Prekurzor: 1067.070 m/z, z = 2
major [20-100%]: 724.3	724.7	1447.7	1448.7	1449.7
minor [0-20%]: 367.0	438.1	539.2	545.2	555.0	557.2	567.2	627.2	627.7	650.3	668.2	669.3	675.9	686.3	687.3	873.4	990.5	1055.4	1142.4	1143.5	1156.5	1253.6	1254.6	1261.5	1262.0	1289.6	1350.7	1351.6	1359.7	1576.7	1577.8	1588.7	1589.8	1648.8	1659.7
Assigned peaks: 1447.7 = y14, 1448.7 = y14 13C, 724.3 = y14(2+), 668.2 = b7-H2O, 1350.7 = y13, 686.3 = b7, 1576.7 = y15, 1351.6 = y13 13C, 1577.8 = y15 13C, 675.9 = y13(2+), 539.2 = b6-H2O, 1253.6 = y12, 687.3 = b7 13C, 1254.6 = y12 13C, 1588.7 = b17, 1589.8 = b17 13C, 873.4 = y8, 1156.5 = y11, 545.2 = y4, 1659.7 = b18
Peptide: TSILAAEPPPPGETGAVAWIR
Reliability: fairly confident
Modifications: none
Monoisotopic mass: 2132.1266 Da
Cleavages seen: 8 of 20
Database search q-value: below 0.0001
From protein: Amino acid ABC transporter permease (HLI17_11335, A0A7Y2R3W7)
Observed mass: 2132.125 Da
Residues whose order the peaks leave open: T1-A6, P11-E13, T14-V17, W19-R21

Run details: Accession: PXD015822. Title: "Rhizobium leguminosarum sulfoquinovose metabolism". Organism: Rhizobium cf. leguminosarum. The sample: material: whole cell lysate; treatment: sulfoquinovose. The peptides come from proteins digested with trypsin. Instrument: LTQ Orbitrap Elite, CID. Fragments were measured at unit resolution, so match them within 0.5 m/z.